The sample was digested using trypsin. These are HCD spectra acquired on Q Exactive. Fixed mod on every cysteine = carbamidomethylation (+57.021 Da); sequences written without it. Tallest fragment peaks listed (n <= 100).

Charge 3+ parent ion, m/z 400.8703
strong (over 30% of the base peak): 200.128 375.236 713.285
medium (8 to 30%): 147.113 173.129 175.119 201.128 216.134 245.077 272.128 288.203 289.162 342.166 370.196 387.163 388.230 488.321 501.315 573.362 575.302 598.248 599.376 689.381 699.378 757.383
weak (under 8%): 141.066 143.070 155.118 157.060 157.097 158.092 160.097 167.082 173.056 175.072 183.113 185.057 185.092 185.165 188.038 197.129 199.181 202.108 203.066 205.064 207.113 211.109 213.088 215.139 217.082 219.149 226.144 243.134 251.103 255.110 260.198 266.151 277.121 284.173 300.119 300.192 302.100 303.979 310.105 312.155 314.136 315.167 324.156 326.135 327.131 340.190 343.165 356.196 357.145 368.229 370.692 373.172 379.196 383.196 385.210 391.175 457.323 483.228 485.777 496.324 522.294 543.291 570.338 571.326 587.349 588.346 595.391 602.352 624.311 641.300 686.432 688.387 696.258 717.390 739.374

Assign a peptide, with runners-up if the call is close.
DDRPNDLSLR, probability 99%

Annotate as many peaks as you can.
ion	m/z
y1-NH3	158.092
y1	175.119
a2	203.066
y2	288.203
internal PND	327.131
b6²⁺	357.145
y3	375.236
b3	387.163
internal DRPN	483.228
y8²⁺	485.777
y4	488.321
y9²⁺	543.291
b6-NH3	696.258
y6-H2O	699.378
b6	713.285
y6	717.390

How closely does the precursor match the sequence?
By calculation the m/z is 400.8704, which means an error of -0.3 ppm.